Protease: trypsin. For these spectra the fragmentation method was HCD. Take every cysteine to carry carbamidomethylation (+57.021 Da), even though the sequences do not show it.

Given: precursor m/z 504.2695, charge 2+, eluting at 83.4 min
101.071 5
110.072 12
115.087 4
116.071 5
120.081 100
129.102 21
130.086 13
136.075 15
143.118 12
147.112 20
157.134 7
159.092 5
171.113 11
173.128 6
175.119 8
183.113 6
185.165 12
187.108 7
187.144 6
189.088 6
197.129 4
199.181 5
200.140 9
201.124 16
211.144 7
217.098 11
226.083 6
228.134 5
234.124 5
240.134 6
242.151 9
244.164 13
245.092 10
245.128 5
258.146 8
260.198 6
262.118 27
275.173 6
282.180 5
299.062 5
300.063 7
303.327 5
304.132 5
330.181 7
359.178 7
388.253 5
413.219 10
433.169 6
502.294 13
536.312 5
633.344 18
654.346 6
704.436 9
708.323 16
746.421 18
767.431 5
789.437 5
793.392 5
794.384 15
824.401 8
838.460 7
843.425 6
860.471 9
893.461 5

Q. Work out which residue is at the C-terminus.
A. Lysine, i.e. K.

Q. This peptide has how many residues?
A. It contains 8 residues.

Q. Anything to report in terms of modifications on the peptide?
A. No, there is none to report.

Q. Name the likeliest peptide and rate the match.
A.
1. FNLMNLQK	99%

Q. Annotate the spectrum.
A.
Q immonium: 101.071
F immonium: 120.081
y1-H2O: 129.102
y1-NH3: 130.086
y1: 147.112
a2: 234.124
b2-NH3: 245.092
y2-NH3: 258.146
b2: 262.118
y2: 275.173
y3: 388.253
y4: 502.294
y5: 633.344
y6: 746.421
b7-H2O: 843.425
y7: 860.471
Likely co-fragmented peptide: GLAISFVSSK, charge 2, m/z 504.79; its peaks: b2 171.113, b3 242.151, y6 654.346, y7 767.431, y8 838.460